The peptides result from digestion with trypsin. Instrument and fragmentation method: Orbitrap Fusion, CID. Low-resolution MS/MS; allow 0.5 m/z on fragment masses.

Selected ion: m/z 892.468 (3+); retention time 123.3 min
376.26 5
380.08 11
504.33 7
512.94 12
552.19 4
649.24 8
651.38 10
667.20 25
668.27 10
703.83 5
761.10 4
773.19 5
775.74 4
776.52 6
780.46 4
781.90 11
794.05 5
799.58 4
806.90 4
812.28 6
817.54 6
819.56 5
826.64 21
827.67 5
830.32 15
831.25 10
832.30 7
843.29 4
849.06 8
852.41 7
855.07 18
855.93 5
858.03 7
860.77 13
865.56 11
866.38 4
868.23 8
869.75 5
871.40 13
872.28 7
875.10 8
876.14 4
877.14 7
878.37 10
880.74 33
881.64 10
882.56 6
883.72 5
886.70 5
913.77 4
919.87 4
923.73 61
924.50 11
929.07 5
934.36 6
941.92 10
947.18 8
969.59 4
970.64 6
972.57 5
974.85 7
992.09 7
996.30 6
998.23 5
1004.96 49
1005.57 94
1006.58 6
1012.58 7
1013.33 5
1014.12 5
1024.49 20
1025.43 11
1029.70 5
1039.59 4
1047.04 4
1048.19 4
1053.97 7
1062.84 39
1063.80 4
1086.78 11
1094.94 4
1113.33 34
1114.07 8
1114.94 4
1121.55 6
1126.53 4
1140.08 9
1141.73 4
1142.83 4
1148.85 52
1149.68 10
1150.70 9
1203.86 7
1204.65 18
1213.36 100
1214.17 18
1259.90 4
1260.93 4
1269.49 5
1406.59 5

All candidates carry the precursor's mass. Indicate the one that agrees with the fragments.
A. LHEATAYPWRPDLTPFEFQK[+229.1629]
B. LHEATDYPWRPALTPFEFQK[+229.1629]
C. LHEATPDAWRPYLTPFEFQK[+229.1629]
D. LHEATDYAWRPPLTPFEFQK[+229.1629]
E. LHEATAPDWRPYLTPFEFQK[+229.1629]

Select B (LHEATDYPWRPALTPFEFQK[+229.1629]). Series b and y, matched ions: 19 for A, 26 for B, 21 for C, 23 for D and 19 for E.

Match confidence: 99%
Peak annotations: 376.26 [y1], 380.08 [b3], 504.33 [y2], 512.94 [y6^2], 552.19 [b5], 649.24 [b6-H2O], 651.38 [y3], 667.20 [b6], 668.27 [b6 isotope], 703.83 [y10^2], 780.46 [y4], 781.90 [y11^2], 812.28 [b7-H2O], 826.64 [b14^2], 830.32 [b7], 831.25 [b7 isotope], 855.07 [y19^3], 923.73 [y13^2], 1004.96 [y14^2], 1024.49 [y6], 1025.43 [y6 isotope], 1062.84 [y15^2], 1086.78 [b18^2], 1113.33 [b9 or y16^2], 1148.85 [y17^2], 1213.36 [y18^2], 1269.49 [b10]